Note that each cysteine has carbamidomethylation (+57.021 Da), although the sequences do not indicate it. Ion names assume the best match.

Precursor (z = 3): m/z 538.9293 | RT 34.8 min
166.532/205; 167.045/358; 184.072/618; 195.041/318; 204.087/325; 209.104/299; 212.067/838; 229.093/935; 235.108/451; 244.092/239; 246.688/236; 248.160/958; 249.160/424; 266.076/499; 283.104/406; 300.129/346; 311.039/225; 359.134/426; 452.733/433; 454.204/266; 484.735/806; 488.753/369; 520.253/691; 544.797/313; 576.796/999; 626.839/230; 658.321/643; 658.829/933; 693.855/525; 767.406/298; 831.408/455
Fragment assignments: 248.16 y2+ +TK, 831.41 y7+, 484.74 y8++ +H, 520.25 y9++ +A, 576.80 y10++ +L, 658.32 y11++ +Y, 693.86 y12++ +A, 229.09 b2+ +NN, 300.13 b3+ +A, 767.41 y7-CH4SO+, 452.73 y8-CH4SO++, 544.80 y10-CH4SO++, 212.07 b2-NH3+, 283.10 b3-NH3+, 209.10 internal AH, 235.11 internal AY, 658.83 y11++ iso1
First choice: NNAYLAHAM[+15.9949]HEVTK (high)
Modified residues: oxidation on M9 | Precursor mass error: +2.5 ppm | Cleavages seen: 7 of 13 | Protein's organism: Ramazzottius varieornatus | Stretches of unproven order: A8-V12, T13-K14

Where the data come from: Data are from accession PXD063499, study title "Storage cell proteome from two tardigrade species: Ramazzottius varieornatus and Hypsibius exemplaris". Organisms in this study: Ramazzottius varieornatus and Hypsibius exemplaris. Sample details: material: storage cells; treatment: starved 48 h. Protease for the digest: trypsin. The peptide ions were fragmented by HCD; the mass spectrometer was Orbitrap Exploris 480.